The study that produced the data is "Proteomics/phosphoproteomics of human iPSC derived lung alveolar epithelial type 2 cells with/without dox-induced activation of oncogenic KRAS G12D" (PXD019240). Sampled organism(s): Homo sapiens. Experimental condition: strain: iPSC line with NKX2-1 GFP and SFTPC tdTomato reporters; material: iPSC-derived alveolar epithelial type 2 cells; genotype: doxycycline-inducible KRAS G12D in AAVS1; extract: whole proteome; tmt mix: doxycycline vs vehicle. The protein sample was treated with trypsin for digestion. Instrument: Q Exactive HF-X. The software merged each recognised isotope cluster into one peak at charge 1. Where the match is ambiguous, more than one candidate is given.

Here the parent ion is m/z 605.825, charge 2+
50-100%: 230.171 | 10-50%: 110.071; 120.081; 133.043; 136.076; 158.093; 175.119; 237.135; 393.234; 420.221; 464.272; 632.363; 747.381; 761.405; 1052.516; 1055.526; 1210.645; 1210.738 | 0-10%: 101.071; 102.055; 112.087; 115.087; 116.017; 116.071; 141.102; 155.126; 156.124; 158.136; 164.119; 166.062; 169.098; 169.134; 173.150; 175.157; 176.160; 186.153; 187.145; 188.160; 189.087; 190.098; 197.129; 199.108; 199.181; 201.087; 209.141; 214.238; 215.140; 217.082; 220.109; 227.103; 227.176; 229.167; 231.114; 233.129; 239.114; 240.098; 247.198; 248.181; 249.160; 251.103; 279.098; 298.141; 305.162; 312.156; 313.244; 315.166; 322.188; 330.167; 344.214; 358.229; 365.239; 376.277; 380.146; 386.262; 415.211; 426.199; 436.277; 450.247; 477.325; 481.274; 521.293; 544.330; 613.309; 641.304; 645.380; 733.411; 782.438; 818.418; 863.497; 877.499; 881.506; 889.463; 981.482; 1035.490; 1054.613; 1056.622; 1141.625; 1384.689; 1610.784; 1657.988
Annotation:
175.119  y1
322.188  y2
450.247  y3
747.381  y6
818.418  y7
393.234  b1
464.272  b2
632.363  b4
761.405  b5
889.463  b6
158.093  y1-NH3
305.162  y2-NH3
365.239  a1
436.277  a2
733.411  a5
1210.645  precursor
298.141  internal-PAE
426.199  internal-PAEQ
101.071  imm(Q)
102.055  imm(E)
112.087  imm(R-NH3)
120.081  imm(F)
136.076  imm(Y)
230.171  whole tag
Candidate: (+229.16)-YAPAEQFR, 0.98
Modified residues: a TMT 6/10/11-plex tag on the N-terminus
Share of listed intensity explained: 48%
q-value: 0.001
Source protein: Polyhomeotic-like protein 1 (PHC1, P78364)
Observed mass: 1209.635 Da
Stretches of unproven order: P3-A4